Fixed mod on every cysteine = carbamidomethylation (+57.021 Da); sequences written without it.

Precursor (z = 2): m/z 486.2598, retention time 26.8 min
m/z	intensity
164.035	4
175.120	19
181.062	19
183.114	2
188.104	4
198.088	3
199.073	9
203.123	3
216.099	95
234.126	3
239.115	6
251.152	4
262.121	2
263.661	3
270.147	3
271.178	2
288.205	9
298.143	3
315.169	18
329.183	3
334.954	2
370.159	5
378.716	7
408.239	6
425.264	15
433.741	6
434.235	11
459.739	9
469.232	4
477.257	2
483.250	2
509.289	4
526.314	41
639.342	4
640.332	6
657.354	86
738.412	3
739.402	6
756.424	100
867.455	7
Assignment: SQVMTHLR (prob. 0.99)
Mods: none; Chemical formula: C40H70N14O12S; Matched intensity: 90%; Bonds covered: 6 of 7; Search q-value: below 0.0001; Organism: Homo sapiens; Stretches of unproven order: S1-Q2
Fragment assignments: y1 (175.120), a2 (188.104), b2-H2O (198.088), b2-NH3 (199.073), b2 (216.099), TH internal (239.115), HL internal (251.152), y4(2+) (263.661), y2-NH3 (271.178), y2 (288.205), b3-NH3 (298.143), b3 (315.169), y5(2+) (329.183), MTH internal (370.159), y6(2+) (378.716), y3-NH3 (408.239), y3 (425.264), y7-H2O(2+) (433.741), y7-NH3(2+) (434.235), parent-H2O(2+) (477.257), y4-NH3 (509.289), y4 (526.314), y5-H2O (639.342), y5-NH3 (640.332), y5 (657.354), y6-H2O (738.412), y6-NH3 (739.402), y6 (756.424), y7-NH3 (867.455)

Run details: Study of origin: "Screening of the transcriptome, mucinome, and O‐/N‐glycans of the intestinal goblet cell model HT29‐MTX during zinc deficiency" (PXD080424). The sample comes from Homo sapiens. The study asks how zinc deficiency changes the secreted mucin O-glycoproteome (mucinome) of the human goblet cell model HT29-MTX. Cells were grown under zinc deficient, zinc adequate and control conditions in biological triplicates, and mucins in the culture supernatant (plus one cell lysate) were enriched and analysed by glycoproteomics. Digestion of the proteins employed trypsin. Fragmentation was carried out by HCD, with Orbitrap Eclipse as the instrument.